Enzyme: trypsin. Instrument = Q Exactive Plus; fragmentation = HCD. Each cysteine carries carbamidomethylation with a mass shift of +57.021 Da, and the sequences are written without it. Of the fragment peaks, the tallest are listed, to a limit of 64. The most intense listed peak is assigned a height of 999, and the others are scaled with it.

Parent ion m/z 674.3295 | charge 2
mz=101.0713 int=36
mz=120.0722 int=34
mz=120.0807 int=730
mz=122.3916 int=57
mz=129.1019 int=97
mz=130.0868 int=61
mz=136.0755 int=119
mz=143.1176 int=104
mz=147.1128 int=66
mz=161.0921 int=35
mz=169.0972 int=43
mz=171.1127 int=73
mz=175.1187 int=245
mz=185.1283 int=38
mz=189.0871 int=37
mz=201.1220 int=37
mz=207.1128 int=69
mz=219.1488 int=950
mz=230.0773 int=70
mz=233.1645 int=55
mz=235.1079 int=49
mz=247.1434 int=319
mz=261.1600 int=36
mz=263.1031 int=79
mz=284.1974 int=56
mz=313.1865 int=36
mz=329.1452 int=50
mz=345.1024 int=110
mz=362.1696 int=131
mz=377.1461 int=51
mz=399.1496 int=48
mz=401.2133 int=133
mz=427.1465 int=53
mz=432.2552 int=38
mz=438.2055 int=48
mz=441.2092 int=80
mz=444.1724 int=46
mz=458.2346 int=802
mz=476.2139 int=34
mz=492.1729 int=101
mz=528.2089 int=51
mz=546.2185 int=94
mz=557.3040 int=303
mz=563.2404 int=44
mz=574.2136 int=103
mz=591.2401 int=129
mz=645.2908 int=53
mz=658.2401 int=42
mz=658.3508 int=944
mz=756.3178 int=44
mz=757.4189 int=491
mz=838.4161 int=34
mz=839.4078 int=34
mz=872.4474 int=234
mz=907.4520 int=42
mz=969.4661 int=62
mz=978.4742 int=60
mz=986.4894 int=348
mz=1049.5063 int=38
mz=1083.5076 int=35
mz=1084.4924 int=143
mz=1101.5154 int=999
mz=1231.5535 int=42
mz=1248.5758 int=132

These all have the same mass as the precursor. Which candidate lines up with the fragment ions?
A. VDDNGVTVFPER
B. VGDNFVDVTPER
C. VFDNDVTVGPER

Choice C, VFDNDVTVGPER. Tally of matched b and y ions: 4 for A, 3 for B and 14 for C.

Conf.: secure
Assignments:
y10	1101.5154
a2	219.1488
y6	658.3508
y4	458.2346
imm. F	120.0807
y7	757.4189
y9	986.4894
b2	247.1434
y5	557.3040
y1	175.1187
y8	872.4474
y10-NH3	1084.4924
y3	401.2133
y11	1248.5758
b3	362.1696
b5	591.2401
internal DND	345.1024
b5-NH3	574.2136
internal FDND	492.1729
y4-NH3	441.2092
internal FD	263.1031
internal DN	230.0773
y9-NH3	969.4661
internal FDN	377.1461
internal NDV	329.1452
internal FD-CO	235.1079
internal DNDV	444.1724
y11-NH3	1231.5535
internal VT	201.1220
y10-H2O	1083.5076
b4	476.2139